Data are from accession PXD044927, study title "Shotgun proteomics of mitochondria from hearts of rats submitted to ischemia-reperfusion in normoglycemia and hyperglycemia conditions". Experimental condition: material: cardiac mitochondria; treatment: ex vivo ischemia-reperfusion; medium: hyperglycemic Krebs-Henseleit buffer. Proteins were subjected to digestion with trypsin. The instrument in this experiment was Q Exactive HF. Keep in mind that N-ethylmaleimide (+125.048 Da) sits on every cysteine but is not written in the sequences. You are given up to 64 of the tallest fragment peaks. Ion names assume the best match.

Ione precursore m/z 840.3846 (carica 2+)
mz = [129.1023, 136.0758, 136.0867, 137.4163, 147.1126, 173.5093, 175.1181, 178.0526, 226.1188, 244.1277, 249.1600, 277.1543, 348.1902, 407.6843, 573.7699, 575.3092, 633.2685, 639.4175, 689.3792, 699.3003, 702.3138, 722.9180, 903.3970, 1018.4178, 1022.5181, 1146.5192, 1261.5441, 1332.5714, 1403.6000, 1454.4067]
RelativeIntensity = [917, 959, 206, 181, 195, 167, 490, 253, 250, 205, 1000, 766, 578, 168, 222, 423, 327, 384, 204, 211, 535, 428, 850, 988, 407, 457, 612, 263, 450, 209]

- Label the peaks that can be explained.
  175.1181 (y1 +R), 633.2685 (y4 +TCE), 903.3970 (y7 +GNV), 1018.4178 (y8 +D), 1146.5192 (y9 +K), 573.7699 (y9^2), 1261.5441 (y10 +D), 1332.5714 (y11 +A), 1403.6000 (y12 +A), 702.3138 (y12^2), 277.1543 (b2 +YL), 348.1902 (b3 +A), 249.1600 (a2), 244.1277 (int(DK)), 136.0758 (immonium Y)

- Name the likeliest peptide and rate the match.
  YLAADKDGNVTCER
Reliability: secure
Alternative assignments: none found